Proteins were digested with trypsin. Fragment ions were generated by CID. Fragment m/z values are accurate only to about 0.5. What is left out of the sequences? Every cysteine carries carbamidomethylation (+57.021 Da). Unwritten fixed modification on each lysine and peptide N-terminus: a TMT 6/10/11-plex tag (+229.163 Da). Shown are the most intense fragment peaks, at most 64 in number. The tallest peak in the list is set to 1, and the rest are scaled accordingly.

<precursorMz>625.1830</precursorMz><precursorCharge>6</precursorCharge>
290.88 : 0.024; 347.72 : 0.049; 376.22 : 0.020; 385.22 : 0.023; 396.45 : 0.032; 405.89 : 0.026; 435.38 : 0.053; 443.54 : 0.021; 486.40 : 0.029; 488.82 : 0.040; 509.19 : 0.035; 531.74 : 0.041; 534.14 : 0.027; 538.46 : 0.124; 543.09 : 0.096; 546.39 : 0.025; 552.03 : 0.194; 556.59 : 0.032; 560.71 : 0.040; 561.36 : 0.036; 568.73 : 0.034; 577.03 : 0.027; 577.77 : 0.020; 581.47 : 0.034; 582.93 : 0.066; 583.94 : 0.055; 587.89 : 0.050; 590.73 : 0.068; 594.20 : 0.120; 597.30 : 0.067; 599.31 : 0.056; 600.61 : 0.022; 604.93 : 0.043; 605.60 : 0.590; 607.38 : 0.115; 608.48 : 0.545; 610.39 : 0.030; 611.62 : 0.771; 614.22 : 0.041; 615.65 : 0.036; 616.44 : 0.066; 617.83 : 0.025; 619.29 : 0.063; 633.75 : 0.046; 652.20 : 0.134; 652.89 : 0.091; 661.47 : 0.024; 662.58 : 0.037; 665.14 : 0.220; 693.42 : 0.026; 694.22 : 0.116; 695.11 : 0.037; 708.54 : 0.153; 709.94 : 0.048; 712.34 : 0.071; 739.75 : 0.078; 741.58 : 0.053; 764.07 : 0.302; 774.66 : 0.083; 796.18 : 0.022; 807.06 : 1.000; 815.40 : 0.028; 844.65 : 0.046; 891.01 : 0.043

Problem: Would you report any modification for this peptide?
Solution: No.

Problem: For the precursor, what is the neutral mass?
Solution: 3745.054 Da = 6 × (m/z − 1.00728).

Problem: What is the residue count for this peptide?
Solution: The peptide is 30 residues long.

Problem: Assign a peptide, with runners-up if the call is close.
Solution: AAHANPPTLLLPVVHMLEGHDPDDLAFLRK
Chance of being right: 0.99

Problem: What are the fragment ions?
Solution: 376.22: y1, 509.19: b3, 552.03: b9²⁺, 608.48: b10²⁺, 665.14: b11²⁺, 694.22: b5, 695.11: b5 iso1, 708.54: y16³⁺, 774.66: y18³⁺ or y4-H2O, 807.06: y19³⁺ or y12²⁺

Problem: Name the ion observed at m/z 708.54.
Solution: Identity of m/z 708.54: y16³⁺ - the last 16 residues (HMLEGHDPDDLAFLRK), charge 3+.